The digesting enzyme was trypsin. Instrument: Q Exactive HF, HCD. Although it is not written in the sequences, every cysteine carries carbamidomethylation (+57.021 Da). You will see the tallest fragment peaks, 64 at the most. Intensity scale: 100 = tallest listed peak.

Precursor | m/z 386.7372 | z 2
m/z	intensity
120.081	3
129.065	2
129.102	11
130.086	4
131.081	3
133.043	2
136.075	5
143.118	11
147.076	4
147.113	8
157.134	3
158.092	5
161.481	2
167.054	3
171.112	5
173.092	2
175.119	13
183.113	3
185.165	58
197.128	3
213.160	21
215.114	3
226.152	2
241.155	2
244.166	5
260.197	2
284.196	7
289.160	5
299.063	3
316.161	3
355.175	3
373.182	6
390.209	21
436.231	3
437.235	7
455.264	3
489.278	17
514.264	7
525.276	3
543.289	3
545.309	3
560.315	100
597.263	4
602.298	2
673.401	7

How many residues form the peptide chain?
Residue count: 8.

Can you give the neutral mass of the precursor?
771.460 Da, the result of (m/z minus 1.00728) times 2.

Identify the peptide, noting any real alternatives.
VIAVGTGR
Probability: 0.98

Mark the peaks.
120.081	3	?
129.065	2	?
129.102	11	?
130.086	4	?
131.081	3	?
133.043	2	?
136.075	5	?
143.118	11	internal AV-CO
147.076	4	?
147.113	8	?
157.134	3	?
158.092	5	y1-NH3
161.481	2	?
167.054	3	?
171.112	5	internal AV
173.092	2	?
175.119	13	y1
183.113	3	?
185.165	58	a2
197.128	3	?
213.160	21	b2
215.114	3	y2-NH3
226.152	2	?
241.155	2	?
244.166	5	?
260.197	2	?
284.196	7	b3
289.160	5	?
299.063	3	?
316.161	3	y3-NH3
355.175	3	?
373.182	6	y4-NH3
390.209	21	y4
436.231	3	?
437.235	7	?
455.264	3	?
489.278	17	y5
514.264	7	?
525.276	3	?
543.289	3	y6-NH3
545.309	3	?
560.315	100	y6
597.263	4	?
602.298	2	?
673.401	7	y7

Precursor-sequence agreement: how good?
The theoretical value, m/z 386.7374, yields a relative error of -0.6 ppm.

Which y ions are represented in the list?
y1, y4, y5, y6 and y7.